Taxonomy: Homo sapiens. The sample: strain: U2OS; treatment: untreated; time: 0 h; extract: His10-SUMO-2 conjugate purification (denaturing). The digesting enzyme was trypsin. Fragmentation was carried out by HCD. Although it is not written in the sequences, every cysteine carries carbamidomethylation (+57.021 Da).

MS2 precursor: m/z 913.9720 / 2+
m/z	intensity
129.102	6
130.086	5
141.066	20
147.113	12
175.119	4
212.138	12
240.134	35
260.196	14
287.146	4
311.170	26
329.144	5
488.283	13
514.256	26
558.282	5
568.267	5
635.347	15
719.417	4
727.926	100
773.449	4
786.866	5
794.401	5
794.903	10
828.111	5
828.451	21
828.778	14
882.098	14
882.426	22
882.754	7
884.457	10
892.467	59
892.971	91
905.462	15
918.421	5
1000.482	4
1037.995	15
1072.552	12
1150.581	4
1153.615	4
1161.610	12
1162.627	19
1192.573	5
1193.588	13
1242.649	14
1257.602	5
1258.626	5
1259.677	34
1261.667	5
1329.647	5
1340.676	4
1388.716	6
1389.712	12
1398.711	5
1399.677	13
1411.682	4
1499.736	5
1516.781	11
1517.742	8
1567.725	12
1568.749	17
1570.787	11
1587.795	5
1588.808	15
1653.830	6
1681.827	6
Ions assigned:
- y1, 147.113
- y2, 260.196
- y5, 488.283
- y6, 635.347
- y10, 1162.627
- y11, 1259.677
- y12, 1388.716
- y13, 1516.781
- y14, 1587.795
- y14²⁺, 794.401
- b1, 141.066
- b2, 240.134
- b3, 311.170
- b5, 568.267
- b10, 1192.573
- b14, 1567.725
- y1-H2O, 129.102
- y1-NH3, 130.086
- y11-NH3, 1242.649
- y13-NH3, 1499.736
- y14-NH3, 1570.787
- a2, 212.138
- precursor-NH3²⁺, 905.462
- AQE internal, 329.144
Interpretation: [+43.0058]-PVAQEPERIEFGGNIK, 99%
Modifications: carbamylation on the N-terminus; Formula: C80H127N23O26; Calculated mass: 1825.9323 Da; Error: -1.5 ppm; Intensity explained: 35%; Taxon: Homo sapiens; Neutral mass: 1825.929 Da